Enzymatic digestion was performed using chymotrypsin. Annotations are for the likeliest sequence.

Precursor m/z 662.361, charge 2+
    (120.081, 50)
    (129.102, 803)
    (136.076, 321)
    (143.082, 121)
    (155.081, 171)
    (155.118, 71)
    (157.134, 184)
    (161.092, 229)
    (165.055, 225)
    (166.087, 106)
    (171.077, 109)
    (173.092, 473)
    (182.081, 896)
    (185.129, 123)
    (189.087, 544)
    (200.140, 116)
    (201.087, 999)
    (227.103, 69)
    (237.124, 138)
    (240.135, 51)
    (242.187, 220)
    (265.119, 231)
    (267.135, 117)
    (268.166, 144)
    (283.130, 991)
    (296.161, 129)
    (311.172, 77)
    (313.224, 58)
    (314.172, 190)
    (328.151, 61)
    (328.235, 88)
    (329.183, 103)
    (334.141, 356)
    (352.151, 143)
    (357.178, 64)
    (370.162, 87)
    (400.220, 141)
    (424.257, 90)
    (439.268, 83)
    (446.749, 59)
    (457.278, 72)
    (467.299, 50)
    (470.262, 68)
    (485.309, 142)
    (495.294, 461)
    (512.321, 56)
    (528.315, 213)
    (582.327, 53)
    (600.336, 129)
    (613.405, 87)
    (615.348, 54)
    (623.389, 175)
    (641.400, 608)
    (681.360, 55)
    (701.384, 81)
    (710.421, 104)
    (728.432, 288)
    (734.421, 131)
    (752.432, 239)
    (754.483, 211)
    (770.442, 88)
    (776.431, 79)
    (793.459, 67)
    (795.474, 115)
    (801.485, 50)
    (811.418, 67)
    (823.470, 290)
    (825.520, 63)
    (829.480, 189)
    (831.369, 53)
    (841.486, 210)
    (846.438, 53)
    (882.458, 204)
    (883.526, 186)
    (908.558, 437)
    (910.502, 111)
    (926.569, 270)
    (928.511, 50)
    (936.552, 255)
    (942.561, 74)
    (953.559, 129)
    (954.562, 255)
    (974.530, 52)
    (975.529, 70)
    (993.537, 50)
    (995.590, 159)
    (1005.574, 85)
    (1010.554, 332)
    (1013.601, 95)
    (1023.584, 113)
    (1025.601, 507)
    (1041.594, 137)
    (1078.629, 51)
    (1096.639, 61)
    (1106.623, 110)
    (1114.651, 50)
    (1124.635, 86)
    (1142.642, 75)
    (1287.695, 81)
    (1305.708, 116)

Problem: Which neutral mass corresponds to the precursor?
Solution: Multiplying (m/z − 1.00728) by 2 gives a neutral mass of 1322.707 Da.

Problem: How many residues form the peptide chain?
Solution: Number of residues: 12.

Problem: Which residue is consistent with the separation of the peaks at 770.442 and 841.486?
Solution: Peak-to-peak difference 71.044; matches alanine (A), residue mass 71.037.

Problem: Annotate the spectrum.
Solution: 182.081 -> y1+, 283.130 -> y2+, 370.162 -> y3+, 811.418 -> y7+, 882.458 -> y8+, 1010.554 -> y9+, 201.087 -> b2+, 314.172 -> b3+, 641.400 -> b6+, 770.442 -> b7+, 841.486 -> b8+, 954.562 -> b9+, 1041.594 -> b10+, 1142.642 -> b11+, 265.119 -> y2-H2O+, 352.151 -> y3-H2O+, 296.161 -> b3-H2O+, 424.257 -> b4-H2O+, 495.294 -> b5-H2O+, 623.389 -> b6-H2O+, 752.432 -> b7-H2O+, 823.470 -> b8-H2O+, 936.552 -> b9-H2O+, 1023.584 -> b10-H2O+, 1124.635 -> b11-H2O+, 173.092 -> a2+, 613.405 -> a6+, 926.569 -> a9+, 1013.601 -> a10+, 1114.651 -> a11+, 157.134 -> int(AI-CO), 161.092 -> int(ST-CO), 171.077 -> int(ST-H2O), 185.129 -> int(AI), 189.087 -> int(ST), 200.140 -> int(KA), 242.187 -> int(IK), 311.172 -> int(AKE-H2O), 313.224 -> int(AIK), 328.235 -> int(KAK), 329.183 -> int(AKE), 400.220 -> int(AKEA), 457.278 -> int(KAKE), 136.076 -> Imm-Y

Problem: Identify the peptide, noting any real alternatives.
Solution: EAIKAKEALSTY
Chance of being right: 0.99

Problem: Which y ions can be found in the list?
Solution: y1, y2, y3, y7, y8 and y9.